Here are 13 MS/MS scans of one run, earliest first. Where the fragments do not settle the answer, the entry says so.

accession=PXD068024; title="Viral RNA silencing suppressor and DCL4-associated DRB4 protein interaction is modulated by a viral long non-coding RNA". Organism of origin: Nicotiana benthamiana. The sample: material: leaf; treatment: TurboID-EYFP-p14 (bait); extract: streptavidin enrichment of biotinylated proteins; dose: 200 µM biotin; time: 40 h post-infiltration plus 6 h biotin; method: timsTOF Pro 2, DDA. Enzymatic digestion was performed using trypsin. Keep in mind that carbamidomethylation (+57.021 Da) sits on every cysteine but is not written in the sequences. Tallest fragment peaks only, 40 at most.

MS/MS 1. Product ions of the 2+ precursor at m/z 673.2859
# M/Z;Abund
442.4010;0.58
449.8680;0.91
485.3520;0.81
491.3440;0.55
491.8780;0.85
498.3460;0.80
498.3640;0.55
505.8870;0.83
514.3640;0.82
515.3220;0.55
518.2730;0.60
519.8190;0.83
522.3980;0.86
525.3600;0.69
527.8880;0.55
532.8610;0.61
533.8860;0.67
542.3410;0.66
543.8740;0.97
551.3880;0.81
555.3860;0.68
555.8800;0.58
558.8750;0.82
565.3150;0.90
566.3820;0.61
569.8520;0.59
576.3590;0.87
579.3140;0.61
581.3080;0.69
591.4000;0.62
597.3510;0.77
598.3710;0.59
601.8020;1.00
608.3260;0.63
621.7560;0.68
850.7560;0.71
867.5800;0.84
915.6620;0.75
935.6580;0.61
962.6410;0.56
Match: no peptide assigned

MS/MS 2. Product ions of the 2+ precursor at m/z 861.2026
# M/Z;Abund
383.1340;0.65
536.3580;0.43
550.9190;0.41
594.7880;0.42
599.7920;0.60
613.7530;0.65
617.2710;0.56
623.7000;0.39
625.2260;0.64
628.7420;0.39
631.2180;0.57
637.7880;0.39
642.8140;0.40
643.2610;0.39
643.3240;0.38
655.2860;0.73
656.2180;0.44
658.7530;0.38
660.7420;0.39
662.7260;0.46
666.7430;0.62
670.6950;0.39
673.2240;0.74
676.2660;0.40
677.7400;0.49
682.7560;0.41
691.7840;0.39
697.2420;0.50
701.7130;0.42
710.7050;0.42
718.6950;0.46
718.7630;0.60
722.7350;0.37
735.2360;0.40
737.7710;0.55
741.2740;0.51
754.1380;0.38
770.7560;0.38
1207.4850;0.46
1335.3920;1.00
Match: no reliable match

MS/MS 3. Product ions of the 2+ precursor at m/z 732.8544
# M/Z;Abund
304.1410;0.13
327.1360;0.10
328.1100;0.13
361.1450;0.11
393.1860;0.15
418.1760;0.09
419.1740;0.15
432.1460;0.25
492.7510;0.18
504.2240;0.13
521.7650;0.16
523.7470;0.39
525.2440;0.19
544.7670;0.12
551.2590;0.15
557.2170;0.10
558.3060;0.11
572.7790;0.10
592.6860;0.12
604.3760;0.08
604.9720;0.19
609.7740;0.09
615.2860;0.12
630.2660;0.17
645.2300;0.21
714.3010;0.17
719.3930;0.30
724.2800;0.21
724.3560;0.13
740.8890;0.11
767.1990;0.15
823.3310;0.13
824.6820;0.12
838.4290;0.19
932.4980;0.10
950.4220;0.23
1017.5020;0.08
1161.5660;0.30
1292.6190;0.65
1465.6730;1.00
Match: TAMGGDNVDEIKSK (prob. 0.90)
Calculated monoisotopic mass: 1463.6926 Da
Stretches of unproven order: T1-A2, N7-V8, E10-K14
Peak identities:
y12	1292.6190
y11	1161.5660
y6	719.3930
y11-NH3²⁺	572.7790
y8	932.4980
b5	418.1760
y5	604.3760

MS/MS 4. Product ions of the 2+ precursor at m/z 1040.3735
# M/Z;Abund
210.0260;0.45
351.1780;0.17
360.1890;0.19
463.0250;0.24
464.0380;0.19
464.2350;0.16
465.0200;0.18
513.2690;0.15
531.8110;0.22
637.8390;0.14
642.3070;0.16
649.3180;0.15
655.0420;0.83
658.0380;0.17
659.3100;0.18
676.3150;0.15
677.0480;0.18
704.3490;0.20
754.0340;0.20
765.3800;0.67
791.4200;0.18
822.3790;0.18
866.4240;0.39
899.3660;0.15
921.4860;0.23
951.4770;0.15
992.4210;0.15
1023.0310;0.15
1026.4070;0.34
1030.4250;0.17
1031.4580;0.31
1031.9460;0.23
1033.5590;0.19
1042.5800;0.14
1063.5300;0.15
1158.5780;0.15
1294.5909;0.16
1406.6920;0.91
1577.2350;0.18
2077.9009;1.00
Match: unidentified

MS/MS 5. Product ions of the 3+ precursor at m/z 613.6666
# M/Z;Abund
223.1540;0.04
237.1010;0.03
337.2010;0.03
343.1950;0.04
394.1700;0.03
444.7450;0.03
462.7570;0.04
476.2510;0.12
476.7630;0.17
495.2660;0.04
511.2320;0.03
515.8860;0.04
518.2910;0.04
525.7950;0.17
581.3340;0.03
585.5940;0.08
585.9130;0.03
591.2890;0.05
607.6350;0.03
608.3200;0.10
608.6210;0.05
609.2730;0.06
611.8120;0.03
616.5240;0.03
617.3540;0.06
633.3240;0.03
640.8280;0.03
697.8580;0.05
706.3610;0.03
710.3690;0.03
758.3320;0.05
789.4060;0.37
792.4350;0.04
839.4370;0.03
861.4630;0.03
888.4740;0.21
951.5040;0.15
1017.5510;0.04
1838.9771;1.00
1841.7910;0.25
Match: MSFRKISTVAASVAENK (prob. 0.60)
Peak identities:
prec	1838.9771
y8	789.4060
y9	888.4740
b9²⁺	525.7950
b8	951.5040
b8²⁺	476.2510
y10²⁺	495.2660
int. TVAA	343.1950
y9²⁺	444.7450
b5-NH3	633.3240

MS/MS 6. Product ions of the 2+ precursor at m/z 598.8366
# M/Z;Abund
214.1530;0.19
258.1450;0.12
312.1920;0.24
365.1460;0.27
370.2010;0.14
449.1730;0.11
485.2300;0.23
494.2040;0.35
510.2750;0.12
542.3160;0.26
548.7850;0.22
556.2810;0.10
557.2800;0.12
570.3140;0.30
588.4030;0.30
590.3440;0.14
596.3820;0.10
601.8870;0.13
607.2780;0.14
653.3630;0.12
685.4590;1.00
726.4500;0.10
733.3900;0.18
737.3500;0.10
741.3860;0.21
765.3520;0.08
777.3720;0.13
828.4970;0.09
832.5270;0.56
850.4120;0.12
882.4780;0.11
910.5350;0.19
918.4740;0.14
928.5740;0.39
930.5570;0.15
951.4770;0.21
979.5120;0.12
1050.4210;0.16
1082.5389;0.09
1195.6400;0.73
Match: GGSYFPITVKK (prob. 0.70)
Peak identities:
y6	685.4590
y7	832.5270
b5-H2O	494.2040
y5	588.4030
b4	365.1460
int. PIT	312.1920

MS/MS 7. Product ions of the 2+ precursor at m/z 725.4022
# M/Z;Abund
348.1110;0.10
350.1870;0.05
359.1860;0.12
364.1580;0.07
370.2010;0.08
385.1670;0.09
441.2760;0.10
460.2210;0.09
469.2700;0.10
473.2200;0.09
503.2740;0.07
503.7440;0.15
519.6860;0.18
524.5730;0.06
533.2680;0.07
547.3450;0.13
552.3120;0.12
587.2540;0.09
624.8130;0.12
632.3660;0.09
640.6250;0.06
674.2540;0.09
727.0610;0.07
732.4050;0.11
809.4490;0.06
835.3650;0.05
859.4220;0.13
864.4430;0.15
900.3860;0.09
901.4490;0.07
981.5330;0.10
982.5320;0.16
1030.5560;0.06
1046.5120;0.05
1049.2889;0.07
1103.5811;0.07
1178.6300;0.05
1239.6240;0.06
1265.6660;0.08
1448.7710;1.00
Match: LAGQVSAFETVISK (prob. 0.70)
Peak identities:
y5	547.3450
y9	981.5330
b5	469.2700
y12	1265.6660
b11	1103.5811

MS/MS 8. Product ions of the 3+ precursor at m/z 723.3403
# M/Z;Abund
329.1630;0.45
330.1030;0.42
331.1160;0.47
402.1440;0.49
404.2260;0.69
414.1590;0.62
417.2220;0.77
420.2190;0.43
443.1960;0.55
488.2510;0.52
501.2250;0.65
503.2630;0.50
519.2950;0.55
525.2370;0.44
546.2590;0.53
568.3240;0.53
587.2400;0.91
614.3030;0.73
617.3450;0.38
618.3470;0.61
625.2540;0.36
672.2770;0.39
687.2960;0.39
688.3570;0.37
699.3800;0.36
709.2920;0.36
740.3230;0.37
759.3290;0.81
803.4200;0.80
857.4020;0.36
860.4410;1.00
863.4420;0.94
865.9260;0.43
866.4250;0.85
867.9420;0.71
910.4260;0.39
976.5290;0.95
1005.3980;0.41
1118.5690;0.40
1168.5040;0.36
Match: not identified

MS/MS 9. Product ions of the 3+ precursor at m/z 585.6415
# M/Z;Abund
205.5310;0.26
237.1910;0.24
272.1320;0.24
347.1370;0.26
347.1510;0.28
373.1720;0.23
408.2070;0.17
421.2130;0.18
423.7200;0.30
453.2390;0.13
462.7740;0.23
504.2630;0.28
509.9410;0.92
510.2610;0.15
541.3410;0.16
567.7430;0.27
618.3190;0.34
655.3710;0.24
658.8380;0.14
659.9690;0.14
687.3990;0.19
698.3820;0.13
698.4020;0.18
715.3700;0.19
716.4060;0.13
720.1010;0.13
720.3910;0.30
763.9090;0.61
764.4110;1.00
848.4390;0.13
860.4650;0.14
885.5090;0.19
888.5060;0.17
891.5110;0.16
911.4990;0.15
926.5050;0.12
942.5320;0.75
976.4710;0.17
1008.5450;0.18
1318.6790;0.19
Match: DIPIEVLELDNKNDK (prob. 0.85)
Calculated monoisotopic mass: 1753.9098 Da
Stretches of unproven order: D1-I2, E5-E8, L9-D10, N11-K15
Peak identities:
y13²⁺ 13C	764.4110
y13²⁺	763.9090
y5	618.3190
y7²⁺	423.7200
y12²⁺	715.3700
y11²⁺	658.8380

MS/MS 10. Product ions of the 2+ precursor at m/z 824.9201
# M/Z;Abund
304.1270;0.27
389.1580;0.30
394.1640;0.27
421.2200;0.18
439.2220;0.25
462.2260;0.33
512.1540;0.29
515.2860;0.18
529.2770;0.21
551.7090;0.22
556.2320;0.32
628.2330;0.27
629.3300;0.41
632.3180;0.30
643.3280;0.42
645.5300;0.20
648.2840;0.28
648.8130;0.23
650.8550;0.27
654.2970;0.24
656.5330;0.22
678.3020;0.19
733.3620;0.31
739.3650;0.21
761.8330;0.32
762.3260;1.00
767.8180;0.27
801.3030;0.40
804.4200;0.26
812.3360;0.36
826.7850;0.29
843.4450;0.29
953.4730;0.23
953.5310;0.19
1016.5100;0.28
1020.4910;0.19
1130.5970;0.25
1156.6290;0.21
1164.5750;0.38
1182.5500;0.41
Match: unidentified

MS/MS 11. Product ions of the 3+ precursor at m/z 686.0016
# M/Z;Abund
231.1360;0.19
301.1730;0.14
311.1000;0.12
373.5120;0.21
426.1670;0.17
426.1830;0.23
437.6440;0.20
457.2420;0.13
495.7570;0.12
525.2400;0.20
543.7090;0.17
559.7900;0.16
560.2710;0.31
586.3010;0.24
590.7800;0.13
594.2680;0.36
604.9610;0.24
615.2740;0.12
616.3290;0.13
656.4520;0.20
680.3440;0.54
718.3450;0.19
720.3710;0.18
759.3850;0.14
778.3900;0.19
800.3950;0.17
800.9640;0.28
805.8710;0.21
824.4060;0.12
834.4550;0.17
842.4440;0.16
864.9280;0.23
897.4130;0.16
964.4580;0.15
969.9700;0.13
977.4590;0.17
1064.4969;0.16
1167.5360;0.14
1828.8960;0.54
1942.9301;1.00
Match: unknown

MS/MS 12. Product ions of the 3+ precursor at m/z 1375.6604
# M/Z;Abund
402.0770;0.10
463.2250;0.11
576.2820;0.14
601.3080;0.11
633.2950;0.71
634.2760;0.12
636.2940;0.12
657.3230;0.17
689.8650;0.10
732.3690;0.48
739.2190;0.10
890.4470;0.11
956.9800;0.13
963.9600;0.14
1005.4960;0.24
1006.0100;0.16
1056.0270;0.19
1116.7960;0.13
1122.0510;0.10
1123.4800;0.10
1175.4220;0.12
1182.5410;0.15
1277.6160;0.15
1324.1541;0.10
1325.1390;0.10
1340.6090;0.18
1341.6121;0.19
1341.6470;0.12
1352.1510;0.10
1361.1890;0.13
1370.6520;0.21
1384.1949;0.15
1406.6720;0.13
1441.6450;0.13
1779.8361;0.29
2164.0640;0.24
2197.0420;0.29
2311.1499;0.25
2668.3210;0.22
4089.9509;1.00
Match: no confident match

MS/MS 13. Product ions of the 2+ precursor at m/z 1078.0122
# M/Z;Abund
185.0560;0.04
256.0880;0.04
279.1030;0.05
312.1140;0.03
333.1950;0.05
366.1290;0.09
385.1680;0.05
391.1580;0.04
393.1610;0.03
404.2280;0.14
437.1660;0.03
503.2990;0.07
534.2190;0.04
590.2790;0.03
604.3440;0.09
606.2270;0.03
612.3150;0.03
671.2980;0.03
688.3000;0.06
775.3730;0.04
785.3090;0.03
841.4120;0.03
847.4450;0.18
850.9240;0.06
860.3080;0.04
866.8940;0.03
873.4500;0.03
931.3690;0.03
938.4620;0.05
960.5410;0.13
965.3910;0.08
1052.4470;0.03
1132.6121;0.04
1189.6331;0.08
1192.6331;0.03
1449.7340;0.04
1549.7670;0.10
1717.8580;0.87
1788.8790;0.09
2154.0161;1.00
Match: no confident match
A peptide near this m/z would explain some peaks: YDSAPATDGSGTALGWTVAWK [z=2] - y2 333.1950, b3 366.1290, y3 404.2280, b4 437.1660, y4 503.2990, b5 534.2190, y5 604.3440, y7 847.4450, b10 965.3910, y10 1132.6121, y11 1189.6331, y15 1549.7670, y17 1717.8580